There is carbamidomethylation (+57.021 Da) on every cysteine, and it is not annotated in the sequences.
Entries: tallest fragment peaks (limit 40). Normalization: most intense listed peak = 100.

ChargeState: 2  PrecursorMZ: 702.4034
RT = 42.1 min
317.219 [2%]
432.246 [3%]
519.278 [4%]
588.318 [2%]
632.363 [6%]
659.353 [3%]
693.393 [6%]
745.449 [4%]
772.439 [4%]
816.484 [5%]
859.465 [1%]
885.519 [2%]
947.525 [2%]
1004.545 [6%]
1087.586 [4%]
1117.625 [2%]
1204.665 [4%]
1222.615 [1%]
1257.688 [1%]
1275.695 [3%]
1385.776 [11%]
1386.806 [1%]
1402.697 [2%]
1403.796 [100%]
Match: KASLGMAILSN[+0.9840]GLK (99%)
Elemental formula: C61H110N16O19S
Calculated monoisotopic mass: 1402.7854 Da
Mass error: +4.9 ppm
Explained intensity: 90%
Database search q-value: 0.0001
Protein match: Uncharacterized protein (D1632_05550, A0A3M7LFU7)
Protein's organism: Chryseobacterium nematophagum
Residues whose order the peaks leave open: G12-L13
Fragment assignments: y3 (317.22); y4 (432.25); y5 (519.28); b6 (588.32); y6 (632.36); b7 (659.35); precursor-H2O(2+) (693.39); y7 (745.45); b8 (772.44); y8 (816.48); b9 (885.52); y9 (947.53); y10 (1004.55); b11 (1087.59); y11 (1117.63); y12 (1204.67); b13 (1257.69); y13 (1275.70); precursor (1403.80)

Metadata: Source organism: Chryseobacterium nematophagum. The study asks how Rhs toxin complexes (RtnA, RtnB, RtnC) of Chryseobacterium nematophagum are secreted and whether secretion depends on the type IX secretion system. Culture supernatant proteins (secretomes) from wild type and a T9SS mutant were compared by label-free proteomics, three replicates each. The sample: material: culture supernatant (secreted proteins); genotype: wild type; time: overnight culture; extract: TCA precipitation. Protease used: trypsin. Data acquired on timsTOF HT.